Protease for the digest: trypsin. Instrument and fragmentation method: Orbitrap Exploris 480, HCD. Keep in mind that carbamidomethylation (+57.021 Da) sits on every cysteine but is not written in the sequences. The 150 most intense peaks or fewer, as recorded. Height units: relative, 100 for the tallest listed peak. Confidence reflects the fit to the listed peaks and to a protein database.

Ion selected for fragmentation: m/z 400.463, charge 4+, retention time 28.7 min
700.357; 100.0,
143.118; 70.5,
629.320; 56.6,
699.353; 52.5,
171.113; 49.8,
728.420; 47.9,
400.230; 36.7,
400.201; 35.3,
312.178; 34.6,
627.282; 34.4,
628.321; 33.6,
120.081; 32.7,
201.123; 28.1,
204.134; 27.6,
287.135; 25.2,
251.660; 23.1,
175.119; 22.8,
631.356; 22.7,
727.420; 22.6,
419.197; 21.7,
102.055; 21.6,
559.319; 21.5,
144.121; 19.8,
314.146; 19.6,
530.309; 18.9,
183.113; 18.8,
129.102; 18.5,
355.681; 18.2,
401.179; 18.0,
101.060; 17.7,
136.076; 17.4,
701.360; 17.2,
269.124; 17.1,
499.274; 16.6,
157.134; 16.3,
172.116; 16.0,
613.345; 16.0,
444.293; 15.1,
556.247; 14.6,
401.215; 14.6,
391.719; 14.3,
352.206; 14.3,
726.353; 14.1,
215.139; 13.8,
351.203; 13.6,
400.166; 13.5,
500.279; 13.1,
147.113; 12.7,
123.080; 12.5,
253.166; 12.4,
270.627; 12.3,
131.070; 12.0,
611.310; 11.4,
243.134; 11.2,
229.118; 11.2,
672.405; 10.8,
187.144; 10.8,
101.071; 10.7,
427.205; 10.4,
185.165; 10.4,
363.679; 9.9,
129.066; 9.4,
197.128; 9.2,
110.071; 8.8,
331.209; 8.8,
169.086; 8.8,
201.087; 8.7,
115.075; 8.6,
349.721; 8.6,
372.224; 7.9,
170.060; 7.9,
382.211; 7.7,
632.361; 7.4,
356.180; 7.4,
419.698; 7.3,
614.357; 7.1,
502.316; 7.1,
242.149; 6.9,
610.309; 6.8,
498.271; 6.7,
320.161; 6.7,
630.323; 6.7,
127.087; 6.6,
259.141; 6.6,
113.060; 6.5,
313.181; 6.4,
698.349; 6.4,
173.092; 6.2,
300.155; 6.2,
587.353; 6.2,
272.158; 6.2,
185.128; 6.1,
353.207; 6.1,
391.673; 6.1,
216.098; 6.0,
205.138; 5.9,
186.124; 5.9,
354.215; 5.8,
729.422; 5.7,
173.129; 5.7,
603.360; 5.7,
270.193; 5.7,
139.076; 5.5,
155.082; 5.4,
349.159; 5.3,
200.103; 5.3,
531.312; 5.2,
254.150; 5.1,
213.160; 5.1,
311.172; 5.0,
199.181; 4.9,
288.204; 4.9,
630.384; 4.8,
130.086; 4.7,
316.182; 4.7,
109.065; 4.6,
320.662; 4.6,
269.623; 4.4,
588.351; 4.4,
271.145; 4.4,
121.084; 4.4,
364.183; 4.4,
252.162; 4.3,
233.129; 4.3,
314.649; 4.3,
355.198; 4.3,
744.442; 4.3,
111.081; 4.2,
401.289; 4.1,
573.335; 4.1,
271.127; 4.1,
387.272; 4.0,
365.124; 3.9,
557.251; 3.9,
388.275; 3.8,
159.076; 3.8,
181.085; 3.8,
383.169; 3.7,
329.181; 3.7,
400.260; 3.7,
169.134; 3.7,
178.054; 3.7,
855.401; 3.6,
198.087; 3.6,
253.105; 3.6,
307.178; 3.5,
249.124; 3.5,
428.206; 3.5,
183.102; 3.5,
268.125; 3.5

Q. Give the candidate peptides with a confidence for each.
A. IRPYTLEVAEDHR
Match confidence: 0.99

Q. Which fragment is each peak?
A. {"175.12": "y(1)", "312.18": "y(2)", "427.21": "y(3)", "556.25": "y(4)", "627.28": "y(5)", "314.15": "y(5)^2", "726.35": "y(6)", "363.68": "y(6)^2", "855.40": "y(7)", "270.19": "b(2)", "530.31": "b(4)", "631.36": "b(5)", "316.18": "b(5)^2", "744.44": "b(6)", "419.20": "y(7)-18^2", "253.17": "b(2)-17", "127.09": "b(2)-17^2", "613.35": "b(5)-18", "307.18": "b(5)-18^2", "727.42": "b(6)-17", "502.32": "a(4)", "603.36": "a(5)", "102.06": "imm E", "110.07": "imm H", "136.08": "imm Y", "313.18": "y(2) isotope", "314.65": "y(5)^2 isotope", "364.18": "y(6)^2 isotope", "419.70": "y(7)-18^2 isotope", "428.21": "y(3) isotope", "531.31": "b(4) isotope", "557.25": "y(4) isotope", "632.36": "b(5) isotope"}
Probable second peptide in the scan: VAEFFGK (2+), giving y(1) 147.11, b(2) 171.11, y(2) 204.13, b(3) 300.16, y(3) 351.20, y(4) 498.27, y(6) 698.35